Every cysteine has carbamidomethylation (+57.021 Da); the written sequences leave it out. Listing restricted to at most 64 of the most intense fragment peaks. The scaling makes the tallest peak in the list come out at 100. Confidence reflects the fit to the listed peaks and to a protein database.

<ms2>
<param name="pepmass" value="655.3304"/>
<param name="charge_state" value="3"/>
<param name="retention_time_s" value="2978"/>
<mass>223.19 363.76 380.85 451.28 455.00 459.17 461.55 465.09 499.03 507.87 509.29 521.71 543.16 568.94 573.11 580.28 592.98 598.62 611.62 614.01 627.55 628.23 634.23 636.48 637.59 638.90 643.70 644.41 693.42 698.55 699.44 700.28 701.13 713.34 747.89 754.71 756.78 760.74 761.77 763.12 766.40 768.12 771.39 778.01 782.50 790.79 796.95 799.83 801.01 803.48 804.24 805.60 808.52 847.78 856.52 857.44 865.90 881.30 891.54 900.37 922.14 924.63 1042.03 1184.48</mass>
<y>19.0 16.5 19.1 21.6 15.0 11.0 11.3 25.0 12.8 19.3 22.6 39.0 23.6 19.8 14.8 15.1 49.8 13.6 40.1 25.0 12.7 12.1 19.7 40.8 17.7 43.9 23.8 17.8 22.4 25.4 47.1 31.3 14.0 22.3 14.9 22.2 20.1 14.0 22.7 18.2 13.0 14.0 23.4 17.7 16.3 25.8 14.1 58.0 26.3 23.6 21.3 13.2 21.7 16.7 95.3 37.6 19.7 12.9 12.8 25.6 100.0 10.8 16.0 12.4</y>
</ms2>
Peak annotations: {"y5": 580.28, "y6 +L": 693.42, "y7 +D": 808.52, "y8 +N": 922.14, "b5": 573.11, "b8++ +QDL": 465.09, "b9++ +L": 521.71, "b11++ +ND": 636.48, "b13++ +LQ": 756.78, "b15++ or y15-H2O++": 865.90}
Putative peptide: SKEDIQDLLNDLQSMSK, 99%
Elemental formula: C81H138N22O32S
Error: +6.4 ppm
Protein match: beta-N-acetylhexosaminidase (C8U37_10375, A0A2T5IPH1)
Residues: 75-91
Protein's organism: Trichococcus patagoniensis
Stretches of unproven order: S1-I5, Q6-L8, S14-K17

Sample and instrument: Taxon: Trichococcus patagoniensis. The sample: strain: DSM 18806T; material: cells; treatment: growth at 0 °C; extract: French press lysate, in-gel tryptic digest; fraction: gel slice b. Digested with trypsin. Fragmentation by CID; spectra measured on LTQ Orbitrap. Fragment tolerance: 0.5 m/z.